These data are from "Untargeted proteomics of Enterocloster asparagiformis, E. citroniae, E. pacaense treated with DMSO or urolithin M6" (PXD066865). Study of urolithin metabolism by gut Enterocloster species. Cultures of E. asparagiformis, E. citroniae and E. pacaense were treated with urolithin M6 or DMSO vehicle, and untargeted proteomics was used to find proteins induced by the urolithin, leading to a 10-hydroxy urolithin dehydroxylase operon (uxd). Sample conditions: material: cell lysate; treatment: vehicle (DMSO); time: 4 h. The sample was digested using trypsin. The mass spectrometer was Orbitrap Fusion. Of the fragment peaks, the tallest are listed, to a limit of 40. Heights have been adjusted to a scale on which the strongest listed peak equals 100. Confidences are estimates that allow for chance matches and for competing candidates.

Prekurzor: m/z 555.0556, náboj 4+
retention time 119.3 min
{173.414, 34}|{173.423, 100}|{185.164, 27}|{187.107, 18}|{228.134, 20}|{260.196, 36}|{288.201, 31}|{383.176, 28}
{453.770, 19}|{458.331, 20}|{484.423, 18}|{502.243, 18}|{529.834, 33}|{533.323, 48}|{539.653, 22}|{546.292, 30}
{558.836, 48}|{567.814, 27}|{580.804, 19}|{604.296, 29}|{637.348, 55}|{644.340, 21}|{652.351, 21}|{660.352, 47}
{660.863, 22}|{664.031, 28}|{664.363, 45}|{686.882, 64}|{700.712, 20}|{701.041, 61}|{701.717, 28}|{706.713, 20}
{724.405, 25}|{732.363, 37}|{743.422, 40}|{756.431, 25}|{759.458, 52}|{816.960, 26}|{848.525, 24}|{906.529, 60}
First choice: VQDNKFIVLDELK(cm)LDEIK
Conf.: unlikely
Other candidates: none in contention
Precursor neutral mass: 2216.193 Da
Interpreted peaks:
ion	m/z
b2	228.134
y2	260.196
y9(2+)	580.804
y10(2+)	637.348
y16(3+)	664.031
y16(3+) M+1	664.363
y11(2+)	686.882
y17(3+)	706.713
b6	732.363
y12(2+)	743.422
y13(2+)	816.960